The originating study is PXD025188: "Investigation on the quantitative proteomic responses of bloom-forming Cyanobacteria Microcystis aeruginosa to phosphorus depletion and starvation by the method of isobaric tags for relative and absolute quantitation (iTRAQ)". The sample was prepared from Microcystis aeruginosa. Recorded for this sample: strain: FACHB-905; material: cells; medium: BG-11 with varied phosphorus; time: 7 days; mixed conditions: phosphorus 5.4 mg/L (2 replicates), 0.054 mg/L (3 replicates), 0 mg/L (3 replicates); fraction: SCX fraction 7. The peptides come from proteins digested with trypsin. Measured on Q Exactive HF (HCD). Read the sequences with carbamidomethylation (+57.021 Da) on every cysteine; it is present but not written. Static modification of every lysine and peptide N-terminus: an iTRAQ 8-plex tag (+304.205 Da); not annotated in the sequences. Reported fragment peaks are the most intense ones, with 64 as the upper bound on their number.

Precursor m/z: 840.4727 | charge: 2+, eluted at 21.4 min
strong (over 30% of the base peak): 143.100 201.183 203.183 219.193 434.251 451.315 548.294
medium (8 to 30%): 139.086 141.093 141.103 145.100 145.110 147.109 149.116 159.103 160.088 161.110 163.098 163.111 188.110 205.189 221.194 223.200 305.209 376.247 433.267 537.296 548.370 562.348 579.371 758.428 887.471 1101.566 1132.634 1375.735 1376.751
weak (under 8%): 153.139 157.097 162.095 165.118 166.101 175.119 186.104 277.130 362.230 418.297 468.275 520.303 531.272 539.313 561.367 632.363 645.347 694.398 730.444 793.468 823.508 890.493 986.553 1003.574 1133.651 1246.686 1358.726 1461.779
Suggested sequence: ENPLQ[+0.9840]VDQK (99%)
Modifications: deamidation on Q5 | Formula: C59[13C]14H122N18[15N]2O24 | Precursor mass error: -2.5 ppm | Matched intensity: 30% | Bonds covered: 8 of 8 | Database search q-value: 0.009 | From protein: Two-component sensor histidine kinase (MAE_39190, B0JQ17) | Protein positions: 86-94 | Neutral mass: 1678.931 Da | Order taken from the database: none
Peak assignments:
305.209 whole tag
434.251 b1
451.315 y1
520.303 a2
531.272 b2-NH3
548.294 b2
562.348 y2-NH3
579.371 y2
645.347 b3
694.398 y3
758.428 b4
793.468 y4
887.471 b5
1101.566 b7
1132.634 y7
1246.686 y8